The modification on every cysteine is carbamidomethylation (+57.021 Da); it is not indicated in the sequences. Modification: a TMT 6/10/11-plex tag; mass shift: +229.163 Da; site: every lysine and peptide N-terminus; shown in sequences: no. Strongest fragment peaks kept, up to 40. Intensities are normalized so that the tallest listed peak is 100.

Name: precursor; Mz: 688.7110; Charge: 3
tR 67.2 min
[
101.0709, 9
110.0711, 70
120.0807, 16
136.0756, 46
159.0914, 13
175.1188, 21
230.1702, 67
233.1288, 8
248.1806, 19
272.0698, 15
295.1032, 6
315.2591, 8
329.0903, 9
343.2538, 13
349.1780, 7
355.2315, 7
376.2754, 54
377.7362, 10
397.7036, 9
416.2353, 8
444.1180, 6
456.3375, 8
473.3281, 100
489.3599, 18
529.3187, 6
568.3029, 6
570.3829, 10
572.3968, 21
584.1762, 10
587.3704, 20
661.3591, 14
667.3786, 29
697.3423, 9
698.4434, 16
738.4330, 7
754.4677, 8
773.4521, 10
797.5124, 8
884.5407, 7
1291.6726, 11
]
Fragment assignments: 101.0709 immonium Q | 110.0711 immonium H | 136.0756 immonium Y | 230.1702 tag ion | 315.2591 a1 | 343.2538 b1 | 376.2754 y1 | 456.3375 b2 | 489.3599 y2 | 570.3829 b3 | 572.3968 y3-CH4SO | 667.3786 prec-CH4SO(3+) | 698.4434 b4 | 773.4521 y4 | 797.5124 b5 | 884.5407 b6 | 1291.6726 b9
First choice: ILNQVSYEDHM[+15.9949]LK
Probability correct: 0.98
Modifications: oxidation on M11
Calculated monoisotopic mass: 2063.1127 Da
Share of listed intensity explained: 55%
Backbone bonds with an ion: 9 of 12
Protein match: Complement factor B (CFB, A0A8C0RS56)
Species: Canis lupus
Neutral mass: 2063.111 Da

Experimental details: Sample organism: Canis lupus. Sample details: material: serum. The digest was prepared with trypsin. Instrument for these spectra: Q Exactive.